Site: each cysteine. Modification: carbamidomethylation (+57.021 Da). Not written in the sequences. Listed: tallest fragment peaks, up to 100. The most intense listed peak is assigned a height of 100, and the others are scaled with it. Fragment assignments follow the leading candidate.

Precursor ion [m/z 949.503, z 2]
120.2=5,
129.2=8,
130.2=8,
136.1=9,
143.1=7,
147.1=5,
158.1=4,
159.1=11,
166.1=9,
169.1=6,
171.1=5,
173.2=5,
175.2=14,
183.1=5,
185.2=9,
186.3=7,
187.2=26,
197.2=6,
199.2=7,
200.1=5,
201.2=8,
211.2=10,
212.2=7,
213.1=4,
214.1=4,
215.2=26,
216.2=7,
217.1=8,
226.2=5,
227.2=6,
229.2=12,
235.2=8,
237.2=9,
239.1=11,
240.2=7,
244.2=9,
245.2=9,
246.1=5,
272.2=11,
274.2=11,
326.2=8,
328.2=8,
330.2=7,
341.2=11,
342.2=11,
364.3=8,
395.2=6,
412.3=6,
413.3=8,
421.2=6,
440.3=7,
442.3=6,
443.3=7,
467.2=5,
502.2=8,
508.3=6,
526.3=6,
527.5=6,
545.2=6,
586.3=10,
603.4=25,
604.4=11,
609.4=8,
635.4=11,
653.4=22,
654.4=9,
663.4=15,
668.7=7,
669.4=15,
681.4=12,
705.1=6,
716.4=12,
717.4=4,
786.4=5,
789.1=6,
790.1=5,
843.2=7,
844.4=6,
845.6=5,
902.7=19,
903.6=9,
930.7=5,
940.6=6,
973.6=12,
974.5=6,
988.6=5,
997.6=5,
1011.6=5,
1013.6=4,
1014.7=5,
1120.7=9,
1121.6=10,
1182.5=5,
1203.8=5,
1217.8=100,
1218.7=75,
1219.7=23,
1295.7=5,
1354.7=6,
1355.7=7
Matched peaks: 175.2 y1 +R; 603.4 y5; 716.4 y6 +L; 902.7 y7 +W; 973.6 y8 +A; 1120.7 y9 +F; 1217.8 y10 +P; 609.4 y10++; 1354.7 y11 +H; 215.2 b2 +TL; 328.2 b3 +L; 443.3 b4 +D; 681.4 b6 +TH; 1295.7 b11; 158.1 y1-NH3; 244.2 y2-H2O; 245.2 y2-NH3; 586.3 y5-NH3; 197.2 b2-H2O; 526.3 b5-H2O; 663.4 b6-H2O; 187.2 a2; 653.4 a6; 940.6 precursor-H2O++; 120.2 Imm-F; 159.1 Imm-W; 604.4 y5 isotope; 717.4 y6 isotope; 903.6 y7 isotope; 974.5 y8 isotope; 1218.7 y10 isotope
Leading candidate: TLLDTHPFAWLPMLSR [high, 99%]
Chemical formula: C89H136N22O22S
Theoretical neutral mass: 1896.9920 Da
Bond coverage: 11 of 15
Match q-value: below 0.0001

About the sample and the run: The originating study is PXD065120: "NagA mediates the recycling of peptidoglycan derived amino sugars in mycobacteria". This one is from Mycolicibacterium smegmatis. Digestion: trypsin. These spectra were measured on Orbitrap Fusion. The fragment scans are low resolution (about ±0.5 m/z).